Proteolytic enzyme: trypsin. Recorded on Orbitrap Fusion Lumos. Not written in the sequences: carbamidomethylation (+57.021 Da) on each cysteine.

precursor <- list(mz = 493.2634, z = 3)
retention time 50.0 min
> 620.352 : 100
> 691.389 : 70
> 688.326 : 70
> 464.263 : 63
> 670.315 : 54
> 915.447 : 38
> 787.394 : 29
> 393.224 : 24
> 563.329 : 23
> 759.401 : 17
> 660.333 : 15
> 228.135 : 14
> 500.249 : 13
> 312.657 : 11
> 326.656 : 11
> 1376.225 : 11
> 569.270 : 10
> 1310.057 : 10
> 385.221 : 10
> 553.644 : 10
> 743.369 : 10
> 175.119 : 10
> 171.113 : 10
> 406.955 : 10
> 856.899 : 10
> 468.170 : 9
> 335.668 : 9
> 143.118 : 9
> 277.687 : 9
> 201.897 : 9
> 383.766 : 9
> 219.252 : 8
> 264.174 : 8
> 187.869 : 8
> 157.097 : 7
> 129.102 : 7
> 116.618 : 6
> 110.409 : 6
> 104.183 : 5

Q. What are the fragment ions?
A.
175.119	y1 +R
393.224	y3 +FA
464.263	y4 +A
563.329	y5 +V
620.352	y6 +G
691.389	y7 +A
385.221	b3 +RID
500.249	b4 +D
688.326	b6 +ST
787.394	b7 +V
915.447	b9 +AG
569.270	b5-H2O
670.315	b6-H2O
660.333	a6
759.401	a7
129.102	int. GV-CO
143.118	int. VA-CO
157.097	int. GV
171.113	int. VA
228.135	int. VAG

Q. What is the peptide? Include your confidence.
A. RIDDSTVAGVAFAR [high, 99%]

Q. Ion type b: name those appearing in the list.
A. b3, b4, b6, b7 and b9.

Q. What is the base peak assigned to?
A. The ion at m/z 620.352 is y6, corresponding to the last 6 residues (GVAFAR), charge 1+.

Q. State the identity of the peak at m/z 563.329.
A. At m/z 563.329: y5, corresponding to the last 5 residues (VAFAR), charge 1+.

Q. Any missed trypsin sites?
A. Missed cleavage count: 1; located after R1.